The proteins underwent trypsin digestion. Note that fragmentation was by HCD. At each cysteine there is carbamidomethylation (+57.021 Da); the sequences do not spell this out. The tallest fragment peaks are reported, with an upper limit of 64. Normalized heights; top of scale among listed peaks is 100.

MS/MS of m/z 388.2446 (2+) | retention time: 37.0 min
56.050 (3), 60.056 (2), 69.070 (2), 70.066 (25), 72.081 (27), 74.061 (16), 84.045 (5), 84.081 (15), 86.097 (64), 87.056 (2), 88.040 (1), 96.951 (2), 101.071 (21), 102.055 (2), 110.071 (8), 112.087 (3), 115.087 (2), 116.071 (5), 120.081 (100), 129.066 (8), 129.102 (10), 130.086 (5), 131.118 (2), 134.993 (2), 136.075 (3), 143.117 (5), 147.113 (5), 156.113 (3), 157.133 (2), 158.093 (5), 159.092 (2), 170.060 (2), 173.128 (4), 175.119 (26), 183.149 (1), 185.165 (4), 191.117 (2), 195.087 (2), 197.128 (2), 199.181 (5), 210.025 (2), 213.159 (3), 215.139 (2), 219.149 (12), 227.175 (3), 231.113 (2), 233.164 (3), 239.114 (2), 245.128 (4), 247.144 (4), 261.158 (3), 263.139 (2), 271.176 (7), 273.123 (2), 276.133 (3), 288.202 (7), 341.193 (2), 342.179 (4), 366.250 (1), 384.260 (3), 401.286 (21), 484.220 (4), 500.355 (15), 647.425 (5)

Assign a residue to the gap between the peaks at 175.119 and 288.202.
The distance between the peaks is 113.083, which fits the residue mass of leucine or isoleucine (L/I), 113.084.

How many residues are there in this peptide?
7 residues in total.

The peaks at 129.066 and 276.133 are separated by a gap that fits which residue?
Observed difference: 147.067. Matching residue: phenylalanine (F). Residue mass: 147.068.

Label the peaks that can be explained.
y1: 175.119
y2: 288.202
y3: 401.286
y4: 500.355
y5: 647.425
b2: 129.066
b3: 276.133
y1-NH3: 158.093
y2-NH3: 271.176
y3-NH3: 384.260
a2: 101.071
internal VL-CO: 185.165
internal LL-CO: 199.181
internal VL: 213.159
internal FV-CO: 219.149
internal LL: 227.175
internal FV: 247.144
imm V: 72.081
imm L/I: 86.097
imm R-NH3: 112.087
imm F: 120.081

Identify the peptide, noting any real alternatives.
GAFVLLR
Est. probability: 98%